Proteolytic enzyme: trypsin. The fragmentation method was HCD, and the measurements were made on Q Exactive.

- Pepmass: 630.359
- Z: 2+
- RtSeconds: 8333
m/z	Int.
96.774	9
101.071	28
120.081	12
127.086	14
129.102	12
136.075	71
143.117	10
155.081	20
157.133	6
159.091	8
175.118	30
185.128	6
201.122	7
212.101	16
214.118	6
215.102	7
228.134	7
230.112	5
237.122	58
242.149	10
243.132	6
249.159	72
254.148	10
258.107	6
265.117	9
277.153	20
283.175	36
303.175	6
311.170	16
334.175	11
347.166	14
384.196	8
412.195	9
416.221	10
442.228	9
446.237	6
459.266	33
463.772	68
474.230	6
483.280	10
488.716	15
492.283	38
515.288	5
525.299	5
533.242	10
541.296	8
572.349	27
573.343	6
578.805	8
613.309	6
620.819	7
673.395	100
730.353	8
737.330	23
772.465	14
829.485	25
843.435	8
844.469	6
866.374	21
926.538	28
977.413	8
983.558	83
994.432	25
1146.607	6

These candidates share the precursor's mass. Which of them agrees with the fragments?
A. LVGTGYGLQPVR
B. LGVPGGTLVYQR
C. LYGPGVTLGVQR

C. b and y ions that find a matching peak: 2 for A, 3 for B and 13 for C.

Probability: 99%
Annotation: {"y6": 673.395, "y10": 983.558, "a2": 249.159, "Imm-Y": 136.075, "y9²⁺": 463.772, "y10²⁺": 492.283, "y4": 459.266, "y1": 175.118, "Imm-Q": 101.071, "y9": 926.538, "y5": 572.349, "y8": 829.485, "b2": 277.153, "GP internal": 155.081, "GPG internal": 212.101, "GPGV internal": 311.170, "y7": 772.465, "GP-CO internal": 127.086, "b3": 334.175, "y10-H2O²⁺": 483.280, "PGV internal": 254.148, "VQ internal": 228.134, "VT internal": 201.122, "y2": 303.175, "PGVTLG internal": 525.299}